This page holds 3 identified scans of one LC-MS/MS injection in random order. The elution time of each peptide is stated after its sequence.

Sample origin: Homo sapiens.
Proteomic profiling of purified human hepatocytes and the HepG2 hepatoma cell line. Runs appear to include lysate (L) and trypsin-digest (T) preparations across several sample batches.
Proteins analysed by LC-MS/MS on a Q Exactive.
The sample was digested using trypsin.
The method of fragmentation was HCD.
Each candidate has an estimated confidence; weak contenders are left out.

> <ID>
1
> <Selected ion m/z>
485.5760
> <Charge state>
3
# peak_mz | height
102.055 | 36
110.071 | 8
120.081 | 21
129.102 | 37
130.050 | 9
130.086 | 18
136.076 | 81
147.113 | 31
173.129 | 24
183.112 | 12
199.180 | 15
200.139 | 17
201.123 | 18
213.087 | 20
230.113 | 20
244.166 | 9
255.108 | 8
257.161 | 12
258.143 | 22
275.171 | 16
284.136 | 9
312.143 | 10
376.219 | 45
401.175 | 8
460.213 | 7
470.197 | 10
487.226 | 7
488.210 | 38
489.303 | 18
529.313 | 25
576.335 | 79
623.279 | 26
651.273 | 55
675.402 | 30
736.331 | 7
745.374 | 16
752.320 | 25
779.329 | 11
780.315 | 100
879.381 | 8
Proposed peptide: N[+0.9840]RESYEVSLTQK
Posterior probability: 99%
Fragment matches: y1 at 147.11 | y2 at 275.17 | y3 at 376.22 | y4 at 489.30 | y5 at 576.34 | y6 at 675.40 | b3 at 401.18 | b4 at 488.21 | b5 at 651.27 | b6 at 780.32 | b7 at 879.38 | y1-H2O at 129.10 | y1-NH3 at 130.09 | y2-H2O at 257.16 | y2-NH3 at 258.14 | b2-NH3 at 255.11 | b4-H2O at 470.20 | a4 at 460.21 | a5 at 623.28 | a6 at 752.32 | int. SL-CO at 173.13 | int. SL-H2O at 183.11 | int. SL at 201.12 | int. TQ at 230.11 | imm(E) at 102.06 | imm(Y) at 136.08
Eluted at 21.1 min

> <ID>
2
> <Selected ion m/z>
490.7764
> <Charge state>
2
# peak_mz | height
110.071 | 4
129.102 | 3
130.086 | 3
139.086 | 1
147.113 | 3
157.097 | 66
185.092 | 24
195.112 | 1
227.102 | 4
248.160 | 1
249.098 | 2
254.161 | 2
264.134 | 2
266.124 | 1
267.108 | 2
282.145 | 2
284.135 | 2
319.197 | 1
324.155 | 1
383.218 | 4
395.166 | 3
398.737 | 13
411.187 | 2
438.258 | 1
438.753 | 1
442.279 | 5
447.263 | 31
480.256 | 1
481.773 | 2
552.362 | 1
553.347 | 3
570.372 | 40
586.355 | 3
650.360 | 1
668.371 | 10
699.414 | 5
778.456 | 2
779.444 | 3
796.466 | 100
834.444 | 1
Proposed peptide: SPPEPRVAK
Posterior probability: 90%
Fragment matches: y1 at 147.11 | y5 at 570.37 | y6 at 699.41 | y7 at 796.47 | y7++ at 398.74 | y8++ at 447.26 | b2 at 185.09 | b3 at 282.15 | b4 at 411.19 | b8 at 834.44 | y1-H2O at 129.10 | y1-NH3 at 130.09 | y5-NH3 at 553.35 | y7-H2O at 778.46 | y7-NH3 at 779.44 | y8-H2O++ at 438.26 | y8-NH3++ at 438.75 | b3-H2O at 264.13 | a2 at 157.10 | p-H2O++ at 481.77 | int. PP at 195.11 | int. PE at 227.10 | int. PR at 254.16 | int. PPE at 324.16 | int. PEPR at 480.26 | int. PEPRVA at 650.36
Eluted at 6.1 min

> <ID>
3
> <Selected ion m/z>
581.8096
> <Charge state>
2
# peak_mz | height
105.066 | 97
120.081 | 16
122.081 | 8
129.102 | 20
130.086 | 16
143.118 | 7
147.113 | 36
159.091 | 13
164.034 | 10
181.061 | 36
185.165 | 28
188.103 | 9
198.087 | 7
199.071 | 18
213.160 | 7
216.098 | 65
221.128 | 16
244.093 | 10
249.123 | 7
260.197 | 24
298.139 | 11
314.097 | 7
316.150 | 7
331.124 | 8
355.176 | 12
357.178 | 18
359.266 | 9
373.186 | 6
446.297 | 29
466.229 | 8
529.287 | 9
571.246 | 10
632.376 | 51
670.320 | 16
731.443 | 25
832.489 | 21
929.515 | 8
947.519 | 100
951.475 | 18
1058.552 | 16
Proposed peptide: SQN[+0.9840]TVWSVIK
Posterior probability: 99%
Fragment matches: y1 at 147.11 | y2 at 260.20 | y3 at 359.27 | y4 at 446.30 | y5 at 632.38 | y6 at 731.44 | y7 at 832.49 | y8 at 947.52 | b2 at 216.10 | b3 at 331.12 | y1-H2O at 129.10 | y1-NH3 at 130.09 | y8-H2O at 929.52 | y9-NH3 at 1058.55 | y9-H2O++ at 529.29 | b2-H2O at 198.09 | b2-NH3 at 199.07 | b3-NH3 at 314.10 | a2 at 188.10 | int. VI-CO at 185.17 | int. VI at 213.16 | int. QN[+0.9840] at 244.09 | int. N[+0.9840]TV-H2O at 298.14 | int. N[+0.9840]TV at 316.15 | int. VWS-H2O at 355.18 | int. VWS at 373.19 | imm(W) at 159.09
Eluted at 90.9 min